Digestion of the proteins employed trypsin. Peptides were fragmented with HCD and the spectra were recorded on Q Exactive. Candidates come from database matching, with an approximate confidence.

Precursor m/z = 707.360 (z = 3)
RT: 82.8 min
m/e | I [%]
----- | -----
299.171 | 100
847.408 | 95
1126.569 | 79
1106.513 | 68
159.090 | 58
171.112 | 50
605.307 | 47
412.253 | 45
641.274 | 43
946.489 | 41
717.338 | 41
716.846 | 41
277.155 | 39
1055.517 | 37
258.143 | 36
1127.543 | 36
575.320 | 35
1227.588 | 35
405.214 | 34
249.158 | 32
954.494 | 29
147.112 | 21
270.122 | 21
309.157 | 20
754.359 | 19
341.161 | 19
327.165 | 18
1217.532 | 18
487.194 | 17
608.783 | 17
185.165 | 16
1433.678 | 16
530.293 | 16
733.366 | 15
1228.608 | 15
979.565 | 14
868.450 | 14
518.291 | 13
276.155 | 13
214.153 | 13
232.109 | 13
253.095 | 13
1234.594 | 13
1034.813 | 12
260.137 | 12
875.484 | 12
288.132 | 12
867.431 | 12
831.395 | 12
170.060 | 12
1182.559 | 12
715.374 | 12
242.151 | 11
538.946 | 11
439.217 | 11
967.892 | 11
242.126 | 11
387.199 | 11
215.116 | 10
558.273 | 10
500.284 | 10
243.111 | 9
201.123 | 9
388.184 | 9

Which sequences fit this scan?
1. GIQIYIPTQC[Carbamidomethyl]VNQSELEK, 0.99

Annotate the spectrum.
147.112: y1 | 276.155: y2 | 518.291: y4 | 605.307: y5 | 733.366: y6 | 847.408: y7 | 946.489: y8 | 1106.513: y9 | 1234.594: y10 | 716.846: y12++ | 171.112: b2 | 299.171: b3 | 412.253: b4 | 575.320: b5 | 258.143: y2-H2O | 715.374: y6-H2O | 1217.532: y10-NH3 | 608.783: y10-H2O++ | 214.153: internal IQ-CO | 242.151: internal IQ | 249.158: internal IY-CO | 277.155: internal IY | 309.157: internal PTQ-H2O | 327.165: internal PTQ | 405.214: internal QIY | 487.194: internal PTQC[Carbamidomethyl]

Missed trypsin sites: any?
No, none.